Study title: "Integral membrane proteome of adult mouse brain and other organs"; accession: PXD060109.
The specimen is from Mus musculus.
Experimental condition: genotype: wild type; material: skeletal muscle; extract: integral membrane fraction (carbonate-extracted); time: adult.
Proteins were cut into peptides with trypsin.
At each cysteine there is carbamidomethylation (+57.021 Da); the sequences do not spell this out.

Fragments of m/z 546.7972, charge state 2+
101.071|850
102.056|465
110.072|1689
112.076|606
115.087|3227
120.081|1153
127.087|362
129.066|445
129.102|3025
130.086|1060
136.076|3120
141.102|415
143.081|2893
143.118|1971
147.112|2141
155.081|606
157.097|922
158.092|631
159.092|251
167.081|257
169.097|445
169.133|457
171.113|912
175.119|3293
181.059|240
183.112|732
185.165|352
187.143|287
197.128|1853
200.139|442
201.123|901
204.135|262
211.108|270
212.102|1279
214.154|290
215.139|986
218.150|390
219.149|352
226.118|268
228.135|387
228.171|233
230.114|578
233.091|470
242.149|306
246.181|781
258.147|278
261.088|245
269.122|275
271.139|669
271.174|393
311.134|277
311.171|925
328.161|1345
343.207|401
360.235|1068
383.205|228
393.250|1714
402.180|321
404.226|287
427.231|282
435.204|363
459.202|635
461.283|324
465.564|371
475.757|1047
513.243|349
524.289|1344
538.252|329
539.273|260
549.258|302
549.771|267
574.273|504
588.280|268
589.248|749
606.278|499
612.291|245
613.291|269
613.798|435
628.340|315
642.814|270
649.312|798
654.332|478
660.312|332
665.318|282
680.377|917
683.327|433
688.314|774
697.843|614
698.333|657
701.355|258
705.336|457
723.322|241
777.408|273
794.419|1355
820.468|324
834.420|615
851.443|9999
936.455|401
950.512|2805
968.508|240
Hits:
  AAVGNK[Formyl]MFVK - fairly high
Chemical formula: C49H81N13O13S
Mass error: +0.1 ppm
Explained intensity: 47%
Bond coverage: 8 of 9
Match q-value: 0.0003
Residues the ladder does not order: none
Matched peaks: 851.44 y7; 115.09 a2; 129.10 y1-H2O; 143.08 b2; 950.51 y8; 147.11 y1; 393.25 y3; 794.42 y6; 328.16 internal GNK[Formyl]; 524.29 y4; 120.08 immonium F; 130.09 y1-NH3; 475.76 y8²⁺; 680.38 y5; 246.18 y2; 271.14 internal VGN; 459.20 internal GNK[Formyl]M; 834.42 y7-NH3; 228.14 internal AVG; 435.20 internal K[Formyl]MF; 402.18 internal NK[Formyl]M; 242.15 b3; 214.15 a3; 427.23 internal VGNK[Formyl]; 228.17 y2-H2O